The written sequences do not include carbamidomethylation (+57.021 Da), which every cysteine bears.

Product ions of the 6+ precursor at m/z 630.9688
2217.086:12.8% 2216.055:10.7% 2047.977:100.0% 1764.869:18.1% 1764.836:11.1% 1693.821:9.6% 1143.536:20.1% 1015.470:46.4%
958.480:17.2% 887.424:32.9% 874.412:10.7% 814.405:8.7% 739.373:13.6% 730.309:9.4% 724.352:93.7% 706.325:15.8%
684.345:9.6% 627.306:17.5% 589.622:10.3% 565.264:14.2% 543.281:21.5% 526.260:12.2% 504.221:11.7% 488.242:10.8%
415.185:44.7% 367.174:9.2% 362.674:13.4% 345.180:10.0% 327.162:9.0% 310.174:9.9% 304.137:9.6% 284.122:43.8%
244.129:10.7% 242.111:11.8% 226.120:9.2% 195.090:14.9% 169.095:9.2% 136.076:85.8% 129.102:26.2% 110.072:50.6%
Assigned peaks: 110.072 immonium H, 136.076 immonium Y, 195.090 b(2), 244.129 int(DK), 310.174 y(2), 345.180 int(TDK), 362.674 y(6)²⁺, 367.174 b(4), 415.185 int(PTTD), 504.221 b(5), 526.260 y(4), 543.281 int(PTTDK), 627.306 y(5), 724.352 y(6), 739.373 b(23)³⁺, 874.412 b(18)-NH3²⁺, 887.424 y(7), 958.480 b(20)-NH3²⁺, 1015.470 y(9), 1143.536 y(11), 1693.821 b(17), 1764.869 b(18), 2047.977 b(21), 2216.055 b(23)
Proposed peptides: {"HGTAHTGPHGHHRPAAAAPADPAYTGTGAGAYPTTDKY": 0.90}
Modified residues: none
Chemical formula: C165H238N52O52
Calculated monoisotopic mass: 3779.7578 Da
Mass error: +3.0 ppm
Backbone bonds with an ion: 14 of 37
Termini: one end was not made by the enzyme
Order not shown by the fragments: H1-G2, T3-A4, T6-A17, P19-D21, P22-A23, Y24-T27, G28-A29, G30-A31, T35-D36, K37-Y38

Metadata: Conditions of this sample: organism: Hordeum vulgare; strain: Golden Promise; material: embryo; extract: phosphopeptide enrichment (HAMMOC, titania). Enzymatic digestion was performed using trypsin. What were the spectra measured on? TripleTOF 5600.